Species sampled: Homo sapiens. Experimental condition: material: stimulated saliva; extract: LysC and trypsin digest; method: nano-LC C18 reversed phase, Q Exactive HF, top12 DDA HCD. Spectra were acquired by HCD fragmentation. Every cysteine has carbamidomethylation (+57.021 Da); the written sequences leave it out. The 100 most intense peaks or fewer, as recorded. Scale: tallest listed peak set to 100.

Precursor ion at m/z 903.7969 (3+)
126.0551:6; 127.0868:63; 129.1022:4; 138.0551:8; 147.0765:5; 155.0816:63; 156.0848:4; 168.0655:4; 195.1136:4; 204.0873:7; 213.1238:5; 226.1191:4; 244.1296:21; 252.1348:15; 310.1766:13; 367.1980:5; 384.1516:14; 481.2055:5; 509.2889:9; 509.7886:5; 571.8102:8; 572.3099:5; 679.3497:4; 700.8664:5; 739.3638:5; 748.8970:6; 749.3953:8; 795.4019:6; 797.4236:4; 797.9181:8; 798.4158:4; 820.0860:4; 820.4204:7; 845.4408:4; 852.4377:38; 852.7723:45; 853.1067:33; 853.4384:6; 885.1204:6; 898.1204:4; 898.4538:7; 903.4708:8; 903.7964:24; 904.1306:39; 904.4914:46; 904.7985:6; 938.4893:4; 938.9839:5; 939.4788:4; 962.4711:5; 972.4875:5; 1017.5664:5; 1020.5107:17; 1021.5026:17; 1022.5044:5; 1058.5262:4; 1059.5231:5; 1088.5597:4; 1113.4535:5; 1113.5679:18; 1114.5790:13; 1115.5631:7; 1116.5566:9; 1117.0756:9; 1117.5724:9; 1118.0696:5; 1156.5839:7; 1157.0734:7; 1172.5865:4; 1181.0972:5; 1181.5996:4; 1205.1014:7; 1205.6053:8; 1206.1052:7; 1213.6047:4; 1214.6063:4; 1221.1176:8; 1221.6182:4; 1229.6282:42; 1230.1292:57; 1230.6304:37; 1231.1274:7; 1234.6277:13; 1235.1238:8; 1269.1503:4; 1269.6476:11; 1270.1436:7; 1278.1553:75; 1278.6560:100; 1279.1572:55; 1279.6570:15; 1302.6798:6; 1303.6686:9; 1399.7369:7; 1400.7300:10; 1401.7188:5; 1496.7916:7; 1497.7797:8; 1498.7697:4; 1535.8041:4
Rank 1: GPPPQGGN[+0.9840]KPQGPPPPGKPQGPPPQGDK
P(correct): 99%
Modifications: deamidation on N8; Formula: C120H185N35O37; Theoretical neutral mass: 2708.3671 Da; Matched intensity: 72%
Identified fragments: 127.0868 a2, 129.1022 y1-H2O, 155.0816 b2, 156.0848 b2 isotope, 195.1136 internal-PP, 226.1191 internal-PQ, 244.1296 y2-H2O, 252.1348 b3, 748.8970 y15²⁺, 749.3953 y15²⁺ isotope, 795.4019 y8, 797.4236 y16²⁺, 820.0860 y25³⁺, 820.4204 y25³⁺ isotope, 845.4408 b18²⁺, 852.4377 y26³⁺, 852.7723 y26³⁺ isotope, 853.1067 y26³⁺ 2nd isotope, 853.4384 y26³⁺ 3rd isotope, 898.1204 parent-NH3³⁺, 898.4538 parent-NH3³⁺ isotope, 903.7964 parent³⁺, 904.1306 parent³⁺ isotope, 938.4893 y19²⁺, 938.9839 y19²⁺ isotope, 939.4788 y19²⁺ 2nd isotope, 1020.5107 y10, 1059.5231 b11, 1088.5597 y22²⁺, 1117.0756 y23²⁺, 1117.5724 y23²⁺ isotope, 1118.0696 y23²⁺ 2nd isotope, 1172.5865 y24-NH3²⁺, 1181.0972 y24²⁺, 1181.5996 y24²⁺ isotope, 1213.6047 b13, 1214.6063 b13 isotope, 1221.1176 y25-NH3²⁺, 1221.6182 y25-NH3²⁺ isotope, 1229.6282 y25²⁺, 1230.1292 y25²⁺ isotope, 1230.6304 y25²⁺ 2nd isotope, 1231.1274 y25²⁺ 3rd isotope, 1269.1503 y26-H2O²⁺, 1269.6476 y26-NH3²⁺, 1270.1436 y26-NH3²⁺ isotope, 1278.1553 y26²⁺, 1278.6560 y26²⁺ isotope, 1279.1572 y26²⁺ 2nd isotope, 1279.6570 y26²⁺ 3rd isotope, 1302.6798 y13, 1399.7369 y14, 1400.7300 y14 isotope, 1496.7916 y15